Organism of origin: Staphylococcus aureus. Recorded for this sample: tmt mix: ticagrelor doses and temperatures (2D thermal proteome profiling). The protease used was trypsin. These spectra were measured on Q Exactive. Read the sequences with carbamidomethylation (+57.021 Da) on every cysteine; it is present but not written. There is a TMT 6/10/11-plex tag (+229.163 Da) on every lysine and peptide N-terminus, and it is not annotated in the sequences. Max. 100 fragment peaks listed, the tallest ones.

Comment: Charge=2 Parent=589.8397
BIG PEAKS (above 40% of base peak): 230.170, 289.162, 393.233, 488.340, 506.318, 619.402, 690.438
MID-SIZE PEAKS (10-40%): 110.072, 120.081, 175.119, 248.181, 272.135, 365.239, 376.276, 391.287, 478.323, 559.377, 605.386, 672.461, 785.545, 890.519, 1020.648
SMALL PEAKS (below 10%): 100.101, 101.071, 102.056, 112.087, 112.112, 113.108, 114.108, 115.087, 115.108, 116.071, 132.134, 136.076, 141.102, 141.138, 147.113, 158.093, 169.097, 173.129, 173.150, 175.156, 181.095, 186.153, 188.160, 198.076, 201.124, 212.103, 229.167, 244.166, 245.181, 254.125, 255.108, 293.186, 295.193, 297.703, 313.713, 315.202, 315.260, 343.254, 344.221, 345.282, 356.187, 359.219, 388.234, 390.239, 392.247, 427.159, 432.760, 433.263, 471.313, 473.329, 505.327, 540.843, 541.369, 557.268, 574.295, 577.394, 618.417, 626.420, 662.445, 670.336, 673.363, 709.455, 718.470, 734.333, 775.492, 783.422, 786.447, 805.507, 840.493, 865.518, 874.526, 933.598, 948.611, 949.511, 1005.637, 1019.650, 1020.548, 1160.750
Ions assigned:
230.170  intact tag
393.233  b1
506.318  b2
289.162  y2
365.239  a1
605.386  b3
478.323  a2
890.519  b6
175.119  y1
272.135  y2-NH3
136.076  immonium Y
786.447  y7
718.470  b4
158.093  y1-NH3
112.087  immonium R-NH3
673.363  y6
577.394  a3
574.295  y5
775.492  b5
557.268  y5-NH3
Interpretation: YLVLGDNR (prob. 99%)
Molecular formula: C50[13C]4H88N13[15N]O15; Monoisotopic mass: 1177.6658 Da; Precursor error: -0.8 ppm; Backbone bonds with an ion: 7 of 7; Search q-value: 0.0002; Measured neutral mass: 1177.665 Da